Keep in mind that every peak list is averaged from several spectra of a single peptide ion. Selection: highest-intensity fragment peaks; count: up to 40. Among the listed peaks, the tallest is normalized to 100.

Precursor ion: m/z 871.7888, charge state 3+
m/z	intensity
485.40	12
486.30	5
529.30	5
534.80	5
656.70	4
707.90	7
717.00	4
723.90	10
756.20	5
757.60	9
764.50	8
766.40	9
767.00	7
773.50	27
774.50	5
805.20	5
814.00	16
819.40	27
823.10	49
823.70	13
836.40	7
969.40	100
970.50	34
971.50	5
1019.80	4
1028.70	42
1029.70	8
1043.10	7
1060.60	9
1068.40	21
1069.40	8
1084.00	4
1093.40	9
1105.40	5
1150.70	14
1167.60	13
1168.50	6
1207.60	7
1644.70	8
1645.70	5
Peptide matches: {"LSLDEPAELHNQVVVPSQQPVADK": 0.90}
Modified residues: none; Chemical formula: C114H185N31O39; Calculated mass: 2612.3446 Da; Matched intensity: 78%; Organism: Schizosaccharomyces pombe; Order not fixed by the main ion series: L1-S2, P6-L9, N11-V13, P16-Q19, P20-K24
Annotation: 485.40 = y9++, 529.30 = y5, 534.80 = y10++, 723.90 = b13++, 764.50 = b14-H2O++, 773.50 = b14++, 805.20 = y22+++, 814.00 = b15-H2O++, 823.10 = b15++, 823.70 = y15++, 969.40 = y9, 970.50 = y9 M+1, 1028.70 = y19++, 1043.10 = b19++, 1068.40 = y10, 1069.40 = y10 M+1, 1084.00 = y20-H2O++, 1093.40 = y20++, 1105.40 = b10, 1150.70 = y21++, 1167.60 = y11, 1168.50 = y11 M+1, 1207.60 = y22++, 1644.70 = b15

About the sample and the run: Taxonomy: Schizosaccharomyces pombe. Precursors were fragmented using CID. Low-resolution MS/MS; allow 0.5 m/z on fragment masses.